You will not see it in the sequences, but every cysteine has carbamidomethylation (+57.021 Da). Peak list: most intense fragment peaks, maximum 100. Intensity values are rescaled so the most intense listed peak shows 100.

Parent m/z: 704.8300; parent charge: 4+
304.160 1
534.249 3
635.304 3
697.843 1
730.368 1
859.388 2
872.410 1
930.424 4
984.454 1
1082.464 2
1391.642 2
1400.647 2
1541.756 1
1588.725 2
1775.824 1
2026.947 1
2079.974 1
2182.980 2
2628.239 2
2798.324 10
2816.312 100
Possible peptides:
  STQDTVIALDALSAYWIASHTTEER and a calcium ion in place of two protons (+37.947 Da), position not fixed by the fragments (0.40)
Observed mass: 2815.291 Da
Ion assignments:
mz,ion
304.160,y2
534.249,y4
635.304,y5
859.388,y7
930.424,y8
1082.464,b10
2026.947,b19-H2O
2628.239,y23
2816.312,p

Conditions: Sample from Homo sapiens. The enzyme used for digestion was trypsin. Measured on maXis.